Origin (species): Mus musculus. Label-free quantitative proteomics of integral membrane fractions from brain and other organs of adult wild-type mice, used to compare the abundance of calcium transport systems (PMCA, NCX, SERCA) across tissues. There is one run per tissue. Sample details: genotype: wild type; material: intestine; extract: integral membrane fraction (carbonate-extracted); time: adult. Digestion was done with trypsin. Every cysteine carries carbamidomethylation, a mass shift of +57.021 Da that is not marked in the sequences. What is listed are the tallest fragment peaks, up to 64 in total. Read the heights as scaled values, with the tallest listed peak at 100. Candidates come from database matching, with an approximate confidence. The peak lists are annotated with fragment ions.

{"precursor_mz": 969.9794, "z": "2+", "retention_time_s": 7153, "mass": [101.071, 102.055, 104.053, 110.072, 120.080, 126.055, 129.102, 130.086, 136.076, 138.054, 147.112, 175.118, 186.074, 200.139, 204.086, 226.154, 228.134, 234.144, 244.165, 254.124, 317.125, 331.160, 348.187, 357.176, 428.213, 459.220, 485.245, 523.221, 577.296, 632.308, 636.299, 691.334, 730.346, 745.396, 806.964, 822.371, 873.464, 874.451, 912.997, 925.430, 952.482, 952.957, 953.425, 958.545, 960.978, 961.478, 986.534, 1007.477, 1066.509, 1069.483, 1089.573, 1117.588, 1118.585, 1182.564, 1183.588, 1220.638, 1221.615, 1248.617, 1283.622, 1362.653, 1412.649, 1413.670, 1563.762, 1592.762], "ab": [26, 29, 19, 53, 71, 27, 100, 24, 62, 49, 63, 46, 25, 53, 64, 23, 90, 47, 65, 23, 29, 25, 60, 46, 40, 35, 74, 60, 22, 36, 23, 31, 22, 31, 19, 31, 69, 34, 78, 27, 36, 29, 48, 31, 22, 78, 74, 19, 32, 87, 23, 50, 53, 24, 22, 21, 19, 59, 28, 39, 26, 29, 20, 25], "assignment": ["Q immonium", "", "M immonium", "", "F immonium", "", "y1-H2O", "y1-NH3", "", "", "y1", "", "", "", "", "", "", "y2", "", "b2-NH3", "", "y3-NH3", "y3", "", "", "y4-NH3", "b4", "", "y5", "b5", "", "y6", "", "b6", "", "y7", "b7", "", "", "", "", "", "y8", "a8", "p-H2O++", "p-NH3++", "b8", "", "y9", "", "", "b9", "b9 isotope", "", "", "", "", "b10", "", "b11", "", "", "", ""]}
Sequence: NRVDFLQLMMNTQNSK - 99%
Mods: none | Chemical formula: C81H135N25O26S2 | Mass error: -0.5 ppm | Matched intensity: 48% | Bonds covered: 11 of 15 | Neutral mass: 1937.944 Da | Order taken from the database: N1-D4, T12-Q13